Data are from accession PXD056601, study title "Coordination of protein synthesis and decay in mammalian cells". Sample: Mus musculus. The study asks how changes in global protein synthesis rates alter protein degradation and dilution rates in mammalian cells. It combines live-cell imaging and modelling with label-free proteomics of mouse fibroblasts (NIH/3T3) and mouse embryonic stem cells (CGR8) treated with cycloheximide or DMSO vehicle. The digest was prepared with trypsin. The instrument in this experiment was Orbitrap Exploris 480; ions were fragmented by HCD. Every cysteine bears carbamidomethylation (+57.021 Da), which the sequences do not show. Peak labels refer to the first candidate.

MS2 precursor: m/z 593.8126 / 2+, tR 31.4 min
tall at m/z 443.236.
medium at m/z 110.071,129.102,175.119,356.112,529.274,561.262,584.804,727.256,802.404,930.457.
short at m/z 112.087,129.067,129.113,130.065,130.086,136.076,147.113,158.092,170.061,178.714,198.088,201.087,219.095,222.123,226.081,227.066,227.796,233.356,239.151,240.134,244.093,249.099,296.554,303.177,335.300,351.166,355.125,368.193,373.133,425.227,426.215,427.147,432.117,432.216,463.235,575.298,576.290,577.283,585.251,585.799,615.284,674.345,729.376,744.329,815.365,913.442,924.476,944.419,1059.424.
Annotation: y1 +R 175.119, y2 +Q 303.177, y3 +E 432.216, y4 +E 561.262, y5 +L 674.345, y6 +Q 802.404, y7 +Q 930.457, y1-17 158.092, y7-17 913.442, b2-18 239.151, b2-17 240.134, b3-17 368.193, p-18^2 584.804, R-17 immonium 112.087, R immonium 129.113
Top hit: QKQQLEEQR
Estimated confidence: 99%
Lower-ranked matches: none
Modified residues: none | Precursor error: +0.4 ppm | Intensity explained: 24% | Bond coverage: 7 of 8 | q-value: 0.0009 | Protein: Caldesmon 1 (Cald1, E9QA15) | Position in protein: 365-373 | Taxon: Mus musculus | Neutral mass: 1185.611 Da | Order not shown by the fragments: Q1-K2
Probable second peptide in the scan: QDEAEGDPGNR (2+, m/z 594.25): b2 244.093, b3 373.133, y4 443.236, y6 615.284, y7 744.329, y8 815.365, y10 1059.424